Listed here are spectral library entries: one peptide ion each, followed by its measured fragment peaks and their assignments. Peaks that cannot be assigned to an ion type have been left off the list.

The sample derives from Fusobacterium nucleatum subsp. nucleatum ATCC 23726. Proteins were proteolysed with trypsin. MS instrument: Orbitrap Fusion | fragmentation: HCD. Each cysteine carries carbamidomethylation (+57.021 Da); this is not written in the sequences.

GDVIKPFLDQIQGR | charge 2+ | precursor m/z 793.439
175.119 73 y1+
217.134 32 int(PF-CO)
242.187 71 int(IK)
244.093 24 int(DQ)
244.130 52 a3+
245.129 32 int(PF)
272.124 395 b3+
357.214 30 a4+
358.213 20 int(PFL)
360.199 28 y3+
385.209 28 b4+
473.240 27 int(PFLD)
473.281 19 y4+
537.292 27 y9++
584.318 33 y5-NH3+
601.342 229 y5+
716.370 52 y6+
829.456 55 y7+
976.522 70 y8+
1056.552 29 y9-NH3+
1073.574 999 y9+
1201.670 142 y10+
1314.753 21 y11+
Match probability: 99%

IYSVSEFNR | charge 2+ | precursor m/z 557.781
120.081 113 Imm-F
136.076 743 Imm-Y
158.093 91 y1-NH3+
159.113 62 int(SV-CO)
175.119 445 y1+
187.108 125 int(SV)
217.083 53 int(SE)
249.160 575 a2+
272.136 69 y2-NH3+
277.156 152 b2+
346.177 124 b3-H2O+
364.188 47 b3+
419.205 74 y3-NH3+
436.232 165 y3+
565.274 71 y4+
652.307 429 y5+
751.375 185 y6+
820.396 58 y7-H2O+
821.385 52 y7-NH3+
838.407 999 y7+
983.462 63 y8-H2O+
1001.474 254 y8+
Match probability: 99%

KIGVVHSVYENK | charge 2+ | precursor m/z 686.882
129.102 999 y1-H2O+
130.086 114 y1-NH3+
136.076 89 Imm-Y
147.113 169 y1+
225.160 51 b2-NH3+
244.130 129 y2-NH3+
261.156 311 y2+
324.167 84 int(VHS)
372.189 63 y3-H2O+
390.199 69 y3+
393.226 81 int(GVVH)
469.351 63 a5+
497.347 64 b5+
553.263 166 y4+
566.294 83 y10++
634.405 99 b6+
652.331 96 y5+
721.435 63 b7+
739.364 212 y6+
820.504 80 b8+
859.401 65 y7-NH3+
876.422 211 y7+
975.493 126 y8+
983.568 60 b9+
1112.610 91 b10+
1131.580 239 y10+
1227.641 55 y11-NH3+
1244.670 57 y11+
Match probability: 99%

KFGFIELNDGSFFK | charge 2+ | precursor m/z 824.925
147.113 627 y1+
258.161 197 b2-H2O+
276.171 286 b2+
294.182 790 y2+
318.182 147 int(GFI)
333.193 136 b3+
352.166 315 int(FGF)
441.251 353 y3+
447.225 171 int(GFIE)
528.282 171 y4+
565.351 272 a5+
585.303 999 y5+
593.346 195 b5+
700.331 327 y6+
722.388 137 b6+
814.374 452 y7+
927.459 470 y8+
1056.501 575 y9+
1169.584 371 y10+
1190.587 175 b11-H2O+
1208.596 216 b11+
1373.664 434 y12+
1520.744 215 y13+
Match probability: 99%